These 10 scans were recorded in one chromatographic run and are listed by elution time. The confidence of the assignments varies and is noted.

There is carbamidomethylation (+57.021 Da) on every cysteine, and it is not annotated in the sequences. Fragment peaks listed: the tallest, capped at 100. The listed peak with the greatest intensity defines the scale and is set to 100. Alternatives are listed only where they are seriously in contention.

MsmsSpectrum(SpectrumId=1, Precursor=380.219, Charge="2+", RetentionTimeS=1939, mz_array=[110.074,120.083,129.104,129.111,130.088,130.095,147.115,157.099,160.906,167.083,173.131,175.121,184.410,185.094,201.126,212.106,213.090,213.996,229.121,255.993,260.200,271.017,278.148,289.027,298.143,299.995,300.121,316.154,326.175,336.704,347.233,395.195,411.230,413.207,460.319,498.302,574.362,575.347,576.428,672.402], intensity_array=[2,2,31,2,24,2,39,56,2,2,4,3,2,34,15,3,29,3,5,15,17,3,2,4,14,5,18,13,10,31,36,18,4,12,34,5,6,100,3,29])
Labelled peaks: 575.35 -> y5, 157.10 -> a2, 147.12 -> y1, 347.23 -> y3, 460.32 -> y4, 185.09 -> b2, 336.70 -> y6++, 129.10 -> y1-H2O, 672.40 -> y6, 213.09 -> internal-PN[Deamidated], 130.09 -> y1-NH3, 300.12 -> b3, 395.20 -> b4-H2O, 260.20 -> y2, 201.13 -> internal-IS, 298.14 -> internal-N[Deamidated]IS-H2O, 316.15 -> internal-N[Deamidated]IS, 413.21 -> b4, 326.18 -> internal-PN[Deamidated]I, 229.12 -> internal-N[Deamidated]I, 173.13 -> internal-IS-CO, 167.08 -> b2-H2O
Assignment: SPN[Deamidated]ISLK (almost certain, 99%)
PTMs: deamidation on N3 | Molecular formula: C33H58N8O12 | Calculated monoisotopic mass: 758.4174 Da | Bond coverage: 6 of 6 | Source protein: Tektin-2 (TEKT2, Q9UIF3)

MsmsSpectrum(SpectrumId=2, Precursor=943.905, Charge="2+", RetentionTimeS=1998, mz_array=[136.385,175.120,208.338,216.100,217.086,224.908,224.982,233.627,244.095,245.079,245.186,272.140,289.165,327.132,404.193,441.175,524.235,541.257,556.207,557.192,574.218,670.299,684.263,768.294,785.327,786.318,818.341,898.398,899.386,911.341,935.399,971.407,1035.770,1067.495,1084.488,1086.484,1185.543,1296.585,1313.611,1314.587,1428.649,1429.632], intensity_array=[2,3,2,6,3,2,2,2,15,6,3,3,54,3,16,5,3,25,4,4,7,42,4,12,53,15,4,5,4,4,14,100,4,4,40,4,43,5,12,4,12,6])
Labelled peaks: 971.41 -> y7, 289.17 -> y2, 785.33 -> y6, 1185.54 -> y9, 670.30 -> y5, 1084.49 -> y8, 541.26 -> y4, 404.19 -> y3, 244.10 -> b2, 935.40 -> precursor-NH3++, 768.29 -> y6-NH3, 1313.61 -> y10, 574.22 -> b5, 245.08 -> internal-DE, 216.10 -> a2, 441.18 -> b4-H2O, 898.40 -> b8-H2O, 1296.59 -> y10-NH3, 899.39 -> b8-NH3, 557.19 -> b5-NH3, 684.26 -> b6-H2O, 556.21 -> b5-H2O, 272.14 -> y2-NH3, 327.13 -> b3-H2O, 175.12 -> y1, 217.09 -> internal-DE-CO
Assignment: NETNN[Deamidated]QTIWDEHDNR (almost certain, 98%)
PTMs: deamidation on N5 | Molecular formula: C76H111N25O32 | Calculated monoisotopic mass: 1885.7827 Da | Bond coverage: 11 of 14 | Source protein: Tektin-2 (TEKT2, Q9UIF3)

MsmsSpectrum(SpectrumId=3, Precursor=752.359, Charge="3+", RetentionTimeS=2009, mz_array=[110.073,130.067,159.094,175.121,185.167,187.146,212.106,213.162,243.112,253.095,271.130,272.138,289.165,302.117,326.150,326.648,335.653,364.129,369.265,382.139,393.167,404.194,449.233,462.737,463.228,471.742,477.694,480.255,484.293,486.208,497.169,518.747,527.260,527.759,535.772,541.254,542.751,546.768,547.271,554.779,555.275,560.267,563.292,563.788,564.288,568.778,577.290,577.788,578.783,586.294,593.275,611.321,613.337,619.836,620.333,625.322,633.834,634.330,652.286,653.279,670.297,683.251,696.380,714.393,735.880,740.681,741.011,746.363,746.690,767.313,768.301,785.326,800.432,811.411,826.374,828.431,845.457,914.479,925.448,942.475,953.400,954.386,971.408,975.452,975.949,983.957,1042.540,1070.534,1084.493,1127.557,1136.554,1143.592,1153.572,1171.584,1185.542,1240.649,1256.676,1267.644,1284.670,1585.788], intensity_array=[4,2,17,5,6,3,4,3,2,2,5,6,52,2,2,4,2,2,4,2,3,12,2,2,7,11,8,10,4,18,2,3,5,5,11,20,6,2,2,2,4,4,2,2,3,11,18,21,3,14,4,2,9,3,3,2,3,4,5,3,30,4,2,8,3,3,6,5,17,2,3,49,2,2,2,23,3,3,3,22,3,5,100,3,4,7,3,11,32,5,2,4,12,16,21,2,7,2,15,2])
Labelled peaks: 971.41 -> y7, 289.17 -> y2, 785.33 -> y6, 1084.49 -> y8, 670.30 -> y5, 828.43 -> b7, 942.48 -> b8, 1185.54 -> y9, 577.79 -> b10-NH3++, 541.25 -> y4, 577.29 -> b10-H2O++, 486.21 -> y7++, 159.09 -> immonium W, 746.69 -> precursor-NH3+++, 1171.58 -> b10, 1284.67 -> b11, 586.29 -> b10++, 1153.57 -> b10-H2O, 404.19 -> y3, 535.77 -> b9++, 471.74 -> b8++, 1070.53 -> b9, 613.34 -> b5, 477.69 -> y7-NH3++, 714.39 -> b6, 983.96 -> b16++, 463.23 -> b8-NH3++, 1256.68 -> a11, 542.75 -> y8++, 272.14 -> y2-NH3, 185.17 -> a2, 527.76 -> b9-NH3++ 13C, 954.39 -> y7-NH3, 527.26 -> b9-NH3++, 271.13 -> y4++, 175.12 -> y1, 652.29 -> y5-H2O, 746.36 -> precursor-H2O+++, 326.65 -> y5-H2O++, 369.27 -> b3, 1143.59 -> a10, 110.07 -> immonium H, 484.29 -> b4, 975.95 -> b16-NH3++ 13C, 593.28 -> y9++, 634.33 -> b11-NH3++, 1042.54 -> a9, 213.16 -> b2, 735.88 -> b12++, 953.40 -> y7-H2O, 975.45 -> b16-NH3++, 393.17 -> y6++, 914.48 -> a8, 768.30 -> y6-NH3, 633.83 -> b11-H2O++, 925.45 -> b8-NH3, 1585.79 -> b13, 335.65 -> y5++, 1267.64 -> b11-NH3, 243.11 -> internal-NQ, 253.10 -> internal-HD, 497.17 -> internal-DEHD, 382.14 -> internal-DEH, 800.43 -> a7, 462.74 -> b8-H2O++, 302.12 -> internal-WD, 767.31 -> y6-H2O, 696.38 -> b6-H2O, 364.13 -> internal-DEH-H2O, 811.41 -> b7-NH3
Assignment: VLRN[Deamidated]ETNNQTIWDEHDNR (almost certain, 99%)
PTMs: deamidation on N4 | Molecular formula: C93H143N31O35 | Calculated monoisotopic mass: 2254.0363 Da | Bond coverage: 16 of 17 | Source protein: Tektin-2 (TEKT2, Q9UIF3)

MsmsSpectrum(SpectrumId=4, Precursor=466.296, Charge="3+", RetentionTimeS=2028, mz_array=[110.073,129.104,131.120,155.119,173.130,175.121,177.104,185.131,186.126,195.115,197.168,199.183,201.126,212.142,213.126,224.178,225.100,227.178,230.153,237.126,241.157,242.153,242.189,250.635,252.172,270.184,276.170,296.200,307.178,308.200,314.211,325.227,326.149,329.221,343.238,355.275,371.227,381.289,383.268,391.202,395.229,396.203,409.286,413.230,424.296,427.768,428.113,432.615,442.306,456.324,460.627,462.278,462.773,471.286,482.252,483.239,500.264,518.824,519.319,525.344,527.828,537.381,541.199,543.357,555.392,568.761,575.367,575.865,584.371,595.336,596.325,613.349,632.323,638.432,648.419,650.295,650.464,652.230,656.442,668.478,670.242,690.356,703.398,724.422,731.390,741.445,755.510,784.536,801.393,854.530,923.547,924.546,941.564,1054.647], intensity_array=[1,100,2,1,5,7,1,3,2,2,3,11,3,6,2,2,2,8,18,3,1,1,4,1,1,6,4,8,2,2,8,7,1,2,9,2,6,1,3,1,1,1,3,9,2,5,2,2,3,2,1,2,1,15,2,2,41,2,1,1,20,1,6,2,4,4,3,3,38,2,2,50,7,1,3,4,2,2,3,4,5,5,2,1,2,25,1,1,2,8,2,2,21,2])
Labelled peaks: 613.35 -> y5, 500.26 -> y4, 584.37 -> y10++, 741.45 -> y6, 941.56 -> y8, 527.83 -> y9++, 230.15 -> b2, 471.29 -> y8++, 199.18 -> internal-LL-CO, 413.23 -> y3, 343.24 -> b3, 314.21 -> internal-LLS, 227.18 -> internal-LL, 854.53 -> y7, 296.20 -> internal-LLS-H2O, 325.23 -> b3-H2O, 175.12 -> y1, 212.14 -> b2-H2O, 371.23 -> y6++, 173.13 -> internal-LS-CO, 427.77 -> y7++, 276.17 -> y2, 242.19 -> internal-KL, 648.42 -> y11++, 575.87 -> y10-H2O++ 13C, 201.13 -> internal-LS, 442.31 -> internal-KLLS, 575.37 -> y10-H2O++, 656.44 -> b6, 596.33 -> y5-NH3, 543.36 -> b5, 518.82 -> y9-H2O++, 213.13 -> b2-NH3, 482.25 -> y4-H2O, 456.32 -> b4, 225.10 -> internal-SH, 307.18 -> y5++, 1054.65 -> y9, 595.34 -> y5-H2O, 924.55 -> y8-H2O 13C, 432.62 -> y11+++, 923.55 -> y8-H2O, 355.28 -> internal-KLL, 329.22 -> internal-SLK, 462.28 -> y8-H2O++, 483.24 -> y4-NH3, 784.54 -> b7, 638.43 -> b6-H2O, 396.20 -> y3-NH3, 460.63 -> precursor-NH3+++, 462.77 -> y8-NH3++, 519.32 -> y9-NH3++, 724.42 -> y6-NH3, 110.07 -> immonium H, 250.64 -> y4++, 525.34 -> b5-H2O, 326.15 -> internal-SHT
Assignment: TKLLSLKLSHTR (almost certain, 99%)
PTMs: none | Molecular formula: C62H113N19O17 | Calculated monoisotopic mass: 1395.8562 Da | Bond coverage: 11 of 11 | Source protein: Tektin-2 (TEKT2, Q9UIF3)

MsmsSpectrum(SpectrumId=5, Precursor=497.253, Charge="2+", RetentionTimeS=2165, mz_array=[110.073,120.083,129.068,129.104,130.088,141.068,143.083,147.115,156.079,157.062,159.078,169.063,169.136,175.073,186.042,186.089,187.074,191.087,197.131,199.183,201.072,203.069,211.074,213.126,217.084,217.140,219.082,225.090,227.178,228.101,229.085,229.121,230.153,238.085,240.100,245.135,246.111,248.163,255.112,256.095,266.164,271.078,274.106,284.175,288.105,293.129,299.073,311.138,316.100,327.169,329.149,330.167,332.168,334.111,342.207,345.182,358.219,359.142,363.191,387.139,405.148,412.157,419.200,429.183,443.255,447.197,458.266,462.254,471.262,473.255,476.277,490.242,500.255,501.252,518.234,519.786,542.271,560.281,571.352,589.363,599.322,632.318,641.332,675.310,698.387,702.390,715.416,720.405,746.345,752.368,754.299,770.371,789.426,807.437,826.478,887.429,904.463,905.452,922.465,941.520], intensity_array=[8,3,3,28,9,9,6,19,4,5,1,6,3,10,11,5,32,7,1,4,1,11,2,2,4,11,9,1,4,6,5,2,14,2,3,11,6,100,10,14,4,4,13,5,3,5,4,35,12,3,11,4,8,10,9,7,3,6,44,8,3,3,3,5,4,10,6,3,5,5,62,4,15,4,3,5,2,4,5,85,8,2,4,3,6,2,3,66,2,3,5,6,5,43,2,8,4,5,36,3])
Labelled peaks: 248.16 -> y2, 589.36 -> y5, 720.41 -> y6, 476.28 -> y4, 363.19 -> y3, 807.44 -> y7, 922.47 -> y8, 187.07 -> b2, 129.10 -> y1-H2O, 147.12 -> y1, 256.10 -> b3-H2O, 230.15 -> y2-H2O, 274.11 -> b3, 316.10 -> internal-N[Deamidated]SM-H2O, 245.14 -> internal-ML, 217.14 -> internal-ML-CO, 203.07 -> internal-N[Deamidated]S, 175.07 -> internal-N[Deamidated]S-CO, 334.11 -> internal-N[Deamidated]SM, 447.20 -> internal-N[Deamidated]SML, 130.09 -> y1-NH3, 219.08 -> internal-SM, 342.21 -> internal-LLD, 332.17 -> internal-SML, 387.14 -> b4-H2O, 191.09 -> internal-SM-CO, 345.18 -> y3-H2O, 169.06 -> b2-H2O, 458.27 -> y4-H2O, 246.11 -> a3, 789.43 -> y7-H2O, 571.35 -> y5-H2O, 490.24 -> a5, 904.46 -> y8-H2O, 199.18 -> internal-LL-CO, 443.26 -> internal-LLDT, 227.18 -> internal-LL, 217.08 -> internal-DT, 405.15 -> b4, 518.23 -> b5, 358.22 -> internal-MLL, 702.39 -> y6-H2O, 229.12 -> internal-LD, 746.35 -> b7, 201.07 -> internal-SM-H2O, 159.08 -> a2
Assignment: AN[Deamidated]SMLLDTK (almost certain, 99%)
PTMs: deamidation on N2 | Molecular formula: C41H72N10O16S | Calculated monoisotopic mass: 992.4848 Da | Bond coverage: 8 of 8 | Source protein: Tektin-2 (TEKT2, Q9UIF3)

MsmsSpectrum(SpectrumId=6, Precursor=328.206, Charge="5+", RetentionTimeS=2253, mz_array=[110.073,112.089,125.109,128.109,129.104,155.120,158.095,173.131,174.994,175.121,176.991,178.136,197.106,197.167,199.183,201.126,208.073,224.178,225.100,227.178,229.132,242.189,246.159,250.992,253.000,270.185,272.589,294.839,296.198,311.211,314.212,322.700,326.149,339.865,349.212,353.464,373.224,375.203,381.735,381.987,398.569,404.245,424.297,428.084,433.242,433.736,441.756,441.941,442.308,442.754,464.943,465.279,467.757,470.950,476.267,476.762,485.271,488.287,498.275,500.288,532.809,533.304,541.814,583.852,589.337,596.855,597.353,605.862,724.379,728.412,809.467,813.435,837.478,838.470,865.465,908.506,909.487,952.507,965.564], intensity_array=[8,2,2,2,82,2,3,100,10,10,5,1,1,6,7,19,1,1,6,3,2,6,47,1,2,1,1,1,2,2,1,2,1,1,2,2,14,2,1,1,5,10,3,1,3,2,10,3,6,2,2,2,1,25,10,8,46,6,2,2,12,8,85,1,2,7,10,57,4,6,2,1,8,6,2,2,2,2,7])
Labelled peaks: 173.13 -> internal-LS-CO, 541.81 -> y9++, 605.86 -> y10++, 246.16 -> y2, 485.27 -> y8++, 470.95 -> y12+++, 201.13 -> internal-LS, 373.22 -> y6++, 532.81 -> y9-H2O++, 441.76 -> y7++, 404.25 -> y10+++, 476.27 -> y8-H2O++, 597.35 -> y10-NH3++, 175.12 -> y1, 110.07 -> immonium H, 533.30 -> y9-NH3++, 476.76 -> y8-NH3++, 199.18 -> a2, 596.86 -> y10-H2O++, 225.10 -> internal-SH, 488.29 -> y4, 728.41 -> y6-NH3, 442.31 -> internal-LSLK, 242.19 -> internal-LK, 441.94 -> y11+++, 433.24 -> y7-NH3++, 158.10 -> y1-NH3, 227.18 -> b2, 500.29 -> internal-TRLE, 322.70 -> y5++, 229.13 -> y2-NH3, 952.51 -> y8-NH3, 375.20 -> y3, 112.09 -> immonium R-NH3, 296.20 -> b3-H2O, 314.21 -> b3, 197.11 -> internal-SH-CO, 294.84 -> y7+++, 326.15 -> internal-SHT
Assignment: LLSLKLSHTRLEAR (almost certain, 99%)
PTMs: none | Molecular formula: C72H129N23O20 | Calculated monoisotopic mass: 1635.9784 Da | Bond coverage: 12 of 13 | Source protein: Tektin-2 (TEKT2, Q9UIF3)

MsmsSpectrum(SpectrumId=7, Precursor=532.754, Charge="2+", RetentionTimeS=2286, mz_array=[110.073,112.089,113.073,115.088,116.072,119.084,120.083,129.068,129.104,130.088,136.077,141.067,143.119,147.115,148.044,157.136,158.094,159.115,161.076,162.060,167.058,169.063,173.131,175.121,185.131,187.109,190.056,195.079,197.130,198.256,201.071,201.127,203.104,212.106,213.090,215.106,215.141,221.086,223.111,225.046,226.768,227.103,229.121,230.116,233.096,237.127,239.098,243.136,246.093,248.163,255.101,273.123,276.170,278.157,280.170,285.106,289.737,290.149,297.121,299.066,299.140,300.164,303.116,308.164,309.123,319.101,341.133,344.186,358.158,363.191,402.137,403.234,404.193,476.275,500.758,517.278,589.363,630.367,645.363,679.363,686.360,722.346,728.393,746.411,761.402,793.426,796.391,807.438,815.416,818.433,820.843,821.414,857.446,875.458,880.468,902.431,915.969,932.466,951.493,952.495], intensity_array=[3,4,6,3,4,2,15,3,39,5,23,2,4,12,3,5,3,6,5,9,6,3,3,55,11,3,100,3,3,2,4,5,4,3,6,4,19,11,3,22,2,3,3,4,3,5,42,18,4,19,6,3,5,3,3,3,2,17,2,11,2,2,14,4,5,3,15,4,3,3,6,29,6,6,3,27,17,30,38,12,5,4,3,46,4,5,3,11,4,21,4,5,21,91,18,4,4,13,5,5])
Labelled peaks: 190.06 -> b1, 875.46 -> y7, 175.12 -> y1, 746.41 -> y6, 645.36 -> y5, 403.23 -> y3, 857.45 -> y7-H2O, 290.15 -> y2, 162.06 -> a1, 402.14 -> b3-H2O, 255.10 -> b2-CH4SO, 112.09 -> immonium R-NH3, 344.19 -> internal-ETL, 500.76 -> precursor-CH4SO++, 273.12 -> y2-NH3, 319.10 -> b2, 158.09 -> y1-NH3
Assignment: [Acetyl]-M[Oxidation]ETLEIDR (almost certain, 99%)
PTMs: acetylation on the N-terminus and oxidation on M1 | Molecular formula: C43H73N11O18S | Calculated monoisotopic mass: 1063.4856 Da | Bond coverage: 6 of 7 | Source protein: Tektin-2 (TEKT2, Q9UIF3)

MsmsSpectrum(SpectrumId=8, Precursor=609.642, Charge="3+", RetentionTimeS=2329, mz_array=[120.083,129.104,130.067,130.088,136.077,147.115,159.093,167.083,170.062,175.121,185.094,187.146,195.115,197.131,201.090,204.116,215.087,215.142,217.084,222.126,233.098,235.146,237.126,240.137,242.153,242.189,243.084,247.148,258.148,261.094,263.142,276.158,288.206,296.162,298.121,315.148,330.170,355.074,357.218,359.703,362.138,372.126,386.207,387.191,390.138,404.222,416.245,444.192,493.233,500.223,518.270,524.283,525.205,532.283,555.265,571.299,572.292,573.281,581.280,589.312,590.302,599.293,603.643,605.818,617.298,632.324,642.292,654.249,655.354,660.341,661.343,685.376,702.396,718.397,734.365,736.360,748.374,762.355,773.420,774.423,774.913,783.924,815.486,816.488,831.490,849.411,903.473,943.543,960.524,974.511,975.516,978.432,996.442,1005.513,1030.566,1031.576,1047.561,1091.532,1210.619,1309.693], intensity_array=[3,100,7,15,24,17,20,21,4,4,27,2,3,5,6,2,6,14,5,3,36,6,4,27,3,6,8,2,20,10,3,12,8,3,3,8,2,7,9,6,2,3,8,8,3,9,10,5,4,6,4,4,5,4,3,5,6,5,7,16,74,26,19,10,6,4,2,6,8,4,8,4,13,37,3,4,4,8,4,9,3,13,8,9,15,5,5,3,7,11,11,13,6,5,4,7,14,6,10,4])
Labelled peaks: 129.10 -> y1-H2O, 590.30 -> y4, 718.40 -> y5, 233.10 -> a2, 599.29 -> b5-H2O, 136.08 -> immonium Y, 159.09 -> immonium W, 258.15 -> y2-H2O, 603.64 -> precursor-H2O+++, 147.12 -> y1, 589.31 -> a5, 831.49 -> y6, 130.09 -> y1-NH3, 1047.56 -> y8, 978.43 -> b8-H2O, 783.92 -> y12++, 276.16 -> y2, 261.09 -> b2, 416.25 -> y6++, 605.82 -> y9++, 1210.62 -> y9, 404.22 -> y3, 357.22 -> internal-EKV, 655.35 -> y10++, 387.19 -> y3-NH3, 762.36 -> b6-H2O, 315.15 -> internal-WQ, 386.21 -> y3-H2O, 243.08 -> b2-H2O, 960.52 -> y7, 572.29 -> y4-H2O, 500.22 -> b4-H2O, 996.44 -> b8, 359.70 -> y5++, 242.19 -> internal-LK, 617.30 -> b5, 1091.53 -> b9-H2O, 235.15 -> internal-VY-CO, 573.28 -> y4-NH3, 444.19 -> internal-WQE, 217.08 -> internal-SE, 524.28 -> y8++, 1309.69 -> y10, 493.23 -> internal-YSEL, 372.13 -> b3-H2O, 555.27 -> b9++, 390.14 -> b3, 263.14 -> internal-VY, 774.91 -> y12-H2O++, 330.17 -> internal-SEL, 362.14 -> a3
Assignment: EMEKVYSELKWQEK (almost certain, 99%)
PTMs: none | Molecular formula: C82H127N19O26S | Calculated monoisotopic mass: 1825.8920 Da | Bond coverage: 12 of 13 | Source protein: Tektin-2 (TEKT2, Q9UIF3)

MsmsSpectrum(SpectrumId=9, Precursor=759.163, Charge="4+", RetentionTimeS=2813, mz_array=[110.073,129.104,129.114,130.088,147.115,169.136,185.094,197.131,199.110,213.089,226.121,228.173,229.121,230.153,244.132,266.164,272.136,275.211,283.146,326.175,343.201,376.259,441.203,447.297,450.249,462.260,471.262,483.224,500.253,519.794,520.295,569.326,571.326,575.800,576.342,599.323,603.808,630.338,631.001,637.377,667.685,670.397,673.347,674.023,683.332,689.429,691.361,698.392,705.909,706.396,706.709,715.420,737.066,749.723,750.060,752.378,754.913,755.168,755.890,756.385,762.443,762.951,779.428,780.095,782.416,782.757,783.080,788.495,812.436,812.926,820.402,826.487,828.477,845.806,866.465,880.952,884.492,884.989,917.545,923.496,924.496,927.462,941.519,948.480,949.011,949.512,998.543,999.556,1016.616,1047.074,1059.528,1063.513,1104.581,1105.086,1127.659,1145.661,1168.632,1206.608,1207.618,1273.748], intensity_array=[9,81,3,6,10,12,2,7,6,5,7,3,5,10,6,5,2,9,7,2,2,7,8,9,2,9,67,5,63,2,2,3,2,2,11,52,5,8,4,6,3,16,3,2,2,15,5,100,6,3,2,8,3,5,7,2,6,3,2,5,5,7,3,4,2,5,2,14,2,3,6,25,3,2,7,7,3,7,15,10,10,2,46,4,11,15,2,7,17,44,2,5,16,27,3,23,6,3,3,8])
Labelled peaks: 698.39 -> b6, 129.10 -> y1-H2O, 471.26 -> b8++, 500.25 -> b4, 599.32 -> b5, 941.52 -> b8, 1047.07 -> y18++, 1105.09 -> y19++ 13C, 826.49 -> b7, 1145.66 -> y10, 1016.62 -> y9, 670.40 -> a6, 1104.58 -> y19++, 917.55 -> y8, 689.43 -> y6, 949.51 -> y16++ 13C, 788.50 -> y7, 169.14 -> internal-PV-CO, 576.34 -> y5, 949.01 -> y16++, 924.50 -> b8-NH3, 923.50 -> b8-H2O, 230.15 -> internal-TK, 147.12 -> y1, 110.07 -> immonium H, 462.26 -> b8-H2O++, 447.30 -> y4, 275.21 -> y2, 1273.75 -> y11, 630.34 -> b16+++, 441.20 -> internal-DPVE, 376.26 -> y3, 197.13 -> internal-PV, 880.95 -> b15++, 762.95 -> y13++ 13C, 244.13 -> internal-KD, 754.91 -> precursor-NH3++++, 130.09 -> y1-NH3, 637.38 -> y11++, 705.91 -> y12++, 1168.63 -> y20++, 483.22 -> b4-NH3, 782.76 -> b20+++ 13C, 762.44 -> y13++, 229.12 -> internal-DI, 691.36 -> b12++, 213.09 -> internal-DP, 266.16 -> internal-HK, 755.17 -> precursor-NH3++++ 13C, 569.33 -> b10++, 129.11 -> a1, 884.49 -> y15++, 673.35 -> b17+++, 228.17 -> internal-VK, 1127.66 -> y10-H2O, 779.43 -> y20+++, 326.18 -> internal-PVE, 343.20 -> internal-VKD, 520.30 -> b9++ 13C, 272.14 -> b2, 519.79 -> b9++, 755.89 -> b13++, 185.09 -> internal-DP-CO, 782.42 -> b20+++, 683.33 -> internal-PVEDEL, 571.33 -> a5, 812.44 -> y21+++, 998.54 -> y17++
Assignment: RDIDVVKDPVEDELHKEVEVIEATKK (almost certain, 99%)
PTMs: none | Molecular formula: C132H221N35O46 | Calculated monoisotopic mass: 3032.6030 Da | Bond coverage: 23 of 25 | Source protein: Tektin-2 (TEKT2, Q9UIF3)

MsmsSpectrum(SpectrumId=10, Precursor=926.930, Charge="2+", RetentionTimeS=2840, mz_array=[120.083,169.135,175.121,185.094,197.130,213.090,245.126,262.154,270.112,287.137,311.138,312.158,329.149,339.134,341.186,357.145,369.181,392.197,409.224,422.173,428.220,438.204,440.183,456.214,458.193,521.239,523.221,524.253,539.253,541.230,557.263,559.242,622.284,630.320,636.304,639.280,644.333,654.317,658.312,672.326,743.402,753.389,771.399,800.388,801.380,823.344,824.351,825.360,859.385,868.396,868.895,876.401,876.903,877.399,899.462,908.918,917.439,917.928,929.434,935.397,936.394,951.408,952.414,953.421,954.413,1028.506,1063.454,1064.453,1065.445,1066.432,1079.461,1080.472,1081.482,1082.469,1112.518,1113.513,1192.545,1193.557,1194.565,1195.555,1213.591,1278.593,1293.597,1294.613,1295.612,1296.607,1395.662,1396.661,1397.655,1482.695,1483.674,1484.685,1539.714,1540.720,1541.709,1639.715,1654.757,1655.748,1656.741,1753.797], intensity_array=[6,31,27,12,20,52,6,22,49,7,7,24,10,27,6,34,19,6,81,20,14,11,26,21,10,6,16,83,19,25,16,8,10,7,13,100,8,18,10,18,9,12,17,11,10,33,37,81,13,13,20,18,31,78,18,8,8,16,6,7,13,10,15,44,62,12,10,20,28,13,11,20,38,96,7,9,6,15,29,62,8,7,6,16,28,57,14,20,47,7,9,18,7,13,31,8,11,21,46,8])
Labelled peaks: 639.28 -> y5, 1082.47 -> y8, 524.25 -> y4, 825.36 -> y6, 409.22 -> y3, 877.40 -> y15++, 1195.56 -> y9, 954.41 -> y7, 1296.61 -> y10, 213.09 -> internal-PD, 270.11 -> internal-PDG, 1397.66 -> y11, 1656.74 -> y14, 357.15 -> internal-PDGS, 1541.71 -> y13, 169.14 -> a2, 1065.45 -> y8-NH3, 175.12 -> y1, 312.16 -> b3, 262.15 -> y2, 456.21 -> b5, 197.13 -> b2, 868.90 -> y15-NH3++, 1064.45 -> y8-H2O, 369.18 -> b4, 539.25 -> b6-H2O, 899.46 -> b9, 1484.69 -> y12, 771.40 -> b8, 917.93 -> precursor-H2O++, 557.26 -> b6, 428.22 -> a5, 936.39 -> y7-H2O, 868.40 -> y15-H2O++, 185.09 -> internal-PD-CO, 1028.51 -> b10, 753.39 -> b8-H2O, 438.20 -> b5-H2O, 658.31 -> b7, 458.19 -> internal-PDGST, 743.40 -> a8, 1639.72 -> y14-NH3, 559.24 -> internal-PDGSTT, 1753.80 -> y15, 630.32 -> a7, 1278.59 -> y10-H2O, 245.13 -> y2-NH3, 341.19 -> a4, 120.08 -> immonium F, 392.20 -> y3-NH3
Assignment: VPDGSTTLQQ[Deamidated]WDDFSR (about even, 60%) / VPDGSTTLQ[Deamidated]QWDDFSR (about even, 40%)
The fragments leave the site open.
Source protein: Tektin-2 (TEKT2, Q9UIF3)

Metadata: The sample under study is from Homo sapiens. Digestion enzyme: trypsin. The peptide ions were fragmented by HCD.